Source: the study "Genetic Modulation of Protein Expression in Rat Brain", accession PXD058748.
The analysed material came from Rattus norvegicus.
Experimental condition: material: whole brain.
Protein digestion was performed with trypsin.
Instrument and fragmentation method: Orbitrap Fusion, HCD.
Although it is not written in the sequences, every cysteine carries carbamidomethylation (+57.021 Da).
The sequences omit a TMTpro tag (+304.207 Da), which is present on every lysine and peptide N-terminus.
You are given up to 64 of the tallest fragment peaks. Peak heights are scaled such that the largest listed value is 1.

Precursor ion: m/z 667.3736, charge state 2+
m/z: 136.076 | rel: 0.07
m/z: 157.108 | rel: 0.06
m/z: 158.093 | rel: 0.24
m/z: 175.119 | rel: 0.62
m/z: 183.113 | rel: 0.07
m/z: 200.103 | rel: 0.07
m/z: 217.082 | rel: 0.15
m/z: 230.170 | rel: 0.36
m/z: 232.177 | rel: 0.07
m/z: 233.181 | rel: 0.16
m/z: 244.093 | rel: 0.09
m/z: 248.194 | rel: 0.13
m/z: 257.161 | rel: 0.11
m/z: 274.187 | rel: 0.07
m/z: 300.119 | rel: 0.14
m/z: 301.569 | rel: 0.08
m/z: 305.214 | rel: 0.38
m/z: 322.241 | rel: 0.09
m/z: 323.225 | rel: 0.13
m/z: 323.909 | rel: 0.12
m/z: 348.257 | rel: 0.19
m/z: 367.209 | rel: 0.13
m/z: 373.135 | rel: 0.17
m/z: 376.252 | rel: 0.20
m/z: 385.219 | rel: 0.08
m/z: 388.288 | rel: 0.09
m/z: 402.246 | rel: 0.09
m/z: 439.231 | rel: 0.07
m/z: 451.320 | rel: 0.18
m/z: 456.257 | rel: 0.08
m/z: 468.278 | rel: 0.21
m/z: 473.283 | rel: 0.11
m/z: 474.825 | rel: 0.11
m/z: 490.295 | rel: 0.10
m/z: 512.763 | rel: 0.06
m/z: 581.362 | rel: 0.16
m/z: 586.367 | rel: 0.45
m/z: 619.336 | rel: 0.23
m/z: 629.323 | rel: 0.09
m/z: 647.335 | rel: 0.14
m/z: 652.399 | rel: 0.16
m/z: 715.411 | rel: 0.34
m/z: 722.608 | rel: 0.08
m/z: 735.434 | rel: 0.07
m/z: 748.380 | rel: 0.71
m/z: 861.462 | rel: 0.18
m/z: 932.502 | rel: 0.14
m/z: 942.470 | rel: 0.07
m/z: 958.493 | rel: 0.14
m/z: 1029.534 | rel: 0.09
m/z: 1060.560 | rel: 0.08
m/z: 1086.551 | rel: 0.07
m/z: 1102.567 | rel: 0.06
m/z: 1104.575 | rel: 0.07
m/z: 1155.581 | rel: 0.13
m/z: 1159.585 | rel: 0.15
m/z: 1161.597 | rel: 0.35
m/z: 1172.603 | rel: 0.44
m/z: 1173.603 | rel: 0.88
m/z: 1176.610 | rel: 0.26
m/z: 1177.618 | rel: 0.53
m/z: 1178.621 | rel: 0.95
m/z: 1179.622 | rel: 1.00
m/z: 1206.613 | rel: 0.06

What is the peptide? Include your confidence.
* ANEEIAQVR, 0.99

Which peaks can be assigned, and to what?
157.108  y1-H2O
158.093  y1-NH3
175.119  y1
257.161  y2-NH3
274.187  y2
305.214  tag ion
348.257  a1
373.135  internal NEE
376.252  b1
385.219  y3-NH3
402.246  y3
456.257  y4-NH3
473.283  y4
490.295  b2
586.367  y5
619.336  b3
715.411  y6
748.380  b4
861.462  b5
932.502  b6
958.493  y8
1060.560  b7

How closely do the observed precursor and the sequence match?
theoretical_mz=667.3734; error=+0.3 ppm.

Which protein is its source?
Transforming, acidic coiled-coil containing protein 1 (Tacc1, A0ABK0LGK2), residues 732 to 740; the same sequence is also encoded elsewhere (other genes: 1).

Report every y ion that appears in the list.
y1, y2, y3, y4, y5, y6 and y8.